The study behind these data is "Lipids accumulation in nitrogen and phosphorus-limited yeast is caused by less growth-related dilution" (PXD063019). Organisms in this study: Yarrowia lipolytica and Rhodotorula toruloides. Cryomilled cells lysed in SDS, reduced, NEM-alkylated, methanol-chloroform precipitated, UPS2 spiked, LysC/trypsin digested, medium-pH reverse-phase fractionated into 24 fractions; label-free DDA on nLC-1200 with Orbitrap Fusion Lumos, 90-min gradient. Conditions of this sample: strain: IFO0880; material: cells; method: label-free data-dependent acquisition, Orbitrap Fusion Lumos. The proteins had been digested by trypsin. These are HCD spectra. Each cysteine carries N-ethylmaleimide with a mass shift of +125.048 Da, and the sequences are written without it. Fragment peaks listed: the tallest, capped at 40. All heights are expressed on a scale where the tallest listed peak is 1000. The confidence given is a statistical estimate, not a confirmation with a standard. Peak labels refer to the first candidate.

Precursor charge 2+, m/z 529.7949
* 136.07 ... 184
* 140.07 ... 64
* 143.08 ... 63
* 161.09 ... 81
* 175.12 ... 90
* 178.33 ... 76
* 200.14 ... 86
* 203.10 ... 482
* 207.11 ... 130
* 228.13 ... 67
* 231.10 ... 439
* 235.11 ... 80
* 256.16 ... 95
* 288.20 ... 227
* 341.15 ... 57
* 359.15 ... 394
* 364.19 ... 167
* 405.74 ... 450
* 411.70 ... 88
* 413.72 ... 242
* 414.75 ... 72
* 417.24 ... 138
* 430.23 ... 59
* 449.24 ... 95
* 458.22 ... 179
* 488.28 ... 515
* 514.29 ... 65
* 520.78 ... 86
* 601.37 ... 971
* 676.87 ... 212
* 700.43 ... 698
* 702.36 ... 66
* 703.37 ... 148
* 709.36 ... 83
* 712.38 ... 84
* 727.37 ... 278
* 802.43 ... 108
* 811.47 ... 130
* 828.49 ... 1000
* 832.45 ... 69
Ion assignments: 175.12 y1 | 200.14 QV-CO internal | 203.10 a2 | 228.13 QV internal | 231.10 b2 | 288.20 y2 | 341.15 b3-H2O | 359.15 b3 | 405.74 y7-H2O++ | 414.75 y7++ | 417.24 y3 | 430.23 a4 | 458.22 b4 | 488.28 y4 | 520.78 p-H2O++ | 601.37 y5 | 700.43 y6 | 811.47 y7-NH3 | 828.49 y7
Leading candidate: TEQVLAELR 99%
Elemental formula: C45H79N13O16
Calculated monoisotopic mass: 1057.5768 Da
Precursor mass error: -1.4 ppm
Explained intensity: 71%
Cleavages seen: 7 of 8
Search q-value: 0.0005
Neutral mass: 1057.575 Da
Residues whose order the peaks leave open: T1-E2